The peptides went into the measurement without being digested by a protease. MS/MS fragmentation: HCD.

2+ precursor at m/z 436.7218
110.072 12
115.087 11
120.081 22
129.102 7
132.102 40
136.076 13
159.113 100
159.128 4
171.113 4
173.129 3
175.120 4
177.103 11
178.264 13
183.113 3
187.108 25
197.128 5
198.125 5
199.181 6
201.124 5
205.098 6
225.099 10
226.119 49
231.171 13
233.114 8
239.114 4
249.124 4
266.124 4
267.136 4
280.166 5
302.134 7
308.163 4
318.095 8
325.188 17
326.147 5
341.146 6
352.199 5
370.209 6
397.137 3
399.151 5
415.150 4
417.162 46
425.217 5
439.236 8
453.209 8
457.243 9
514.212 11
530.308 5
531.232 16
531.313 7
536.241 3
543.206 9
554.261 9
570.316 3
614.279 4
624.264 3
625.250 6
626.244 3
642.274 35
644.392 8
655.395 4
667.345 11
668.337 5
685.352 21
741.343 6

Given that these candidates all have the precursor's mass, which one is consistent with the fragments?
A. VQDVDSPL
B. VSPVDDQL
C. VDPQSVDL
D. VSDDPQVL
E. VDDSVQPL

D fits best.

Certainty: 99%
Identified fragments:
ion	m/z
y1	132.10
a2	159.11
b2	187.11
int. PQ-CO	198.13
int. PQ	226.12
y2	231.17
b3	302.13
int. SDD	318.10
int. PQV	325.19
int. DPQ	341.15
b4-H2O	399.15
int. SDDP	415.15
b4	417.16
b5	514.21
a6	614.28
b6-H2O	624.26
b6-NH3	625.25
b6	642.27
b7	741.34